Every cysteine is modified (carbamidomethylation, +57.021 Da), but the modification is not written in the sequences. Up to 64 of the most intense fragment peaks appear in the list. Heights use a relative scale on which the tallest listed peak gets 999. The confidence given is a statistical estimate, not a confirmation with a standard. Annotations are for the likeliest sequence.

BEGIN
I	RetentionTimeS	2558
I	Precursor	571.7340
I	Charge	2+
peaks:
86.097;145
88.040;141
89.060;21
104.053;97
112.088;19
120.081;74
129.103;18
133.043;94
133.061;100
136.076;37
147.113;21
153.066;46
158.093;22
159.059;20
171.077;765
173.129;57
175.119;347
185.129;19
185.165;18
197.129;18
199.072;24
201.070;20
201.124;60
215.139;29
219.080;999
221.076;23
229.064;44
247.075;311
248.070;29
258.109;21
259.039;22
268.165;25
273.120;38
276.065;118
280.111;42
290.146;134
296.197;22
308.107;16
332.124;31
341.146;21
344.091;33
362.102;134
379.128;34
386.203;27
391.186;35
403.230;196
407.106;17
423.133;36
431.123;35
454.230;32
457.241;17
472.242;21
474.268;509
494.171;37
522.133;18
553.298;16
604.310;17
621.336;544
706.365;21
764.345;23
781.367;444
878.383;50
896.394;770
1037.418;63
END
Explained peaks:
219.08 → a2
896.39 → y7
621.34 → y5
474.27 → y4
781.37 → y6
175.12 → y1
247.08 → b2
403.23 → y3
86.10 → immonium L/I
88.04 → a1
290.15 → y2
362.10 → b3
276.07 → N[Deamidated]C internal
104.05 → immonium M
133.04 → immonium C(cam)
120.08 → immonium F
878.38 → y7-18
229.06 → b2-18
280.11 → CF-28 internal
273.12 → y2-17
494.17 → N[Deamidated]CFA internal
423.13 → N[Deamidated]CF internal
391.19 → y6(2+)
344.09 → b3-18
248.07 → N[Deamidated]C-28 internal
386.20 → y3-17
764.35 → y6-17
158.09 → y1-17
185.13 → AL internal
112.09 → immonium R-17
522.13 → b4
604.31 → y5-17
407.11 → MN[Deamidated]C internal
457.24 → y4-17
308.11 → CF internal
Candidate: DMN[Deamidated]CFALDR - 99%
PTMs: deamidation on N3
Elemental formula: C46H71N13O17S2
Calculated monoisotopic mass: 1141.4532 Da
Precursor mass error: +0.2 ppm
Matched intensity: 77%
Bond coverage: 7 of 8
Protein match: Inorganic pyrophosphatase (ppa, P80507)
Species: Synechocystis sp.
Observed mass: 1141.453 Da

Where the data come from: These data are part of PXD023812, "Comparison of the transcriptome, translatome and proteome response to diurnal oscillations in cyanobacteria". This one is from Synechocystis sp. PCC 6803 substr. GT-I. The sample: strain: PCC 6803 substrain GT-I; material: cells; medium: BG-11; setting: turbidostat photobioreactor, artificial day-night light regime, 7% CO2. Enzymatic digestion was performed using trypsin. Data were collected with HCD fragmentation on Q Exactive HF.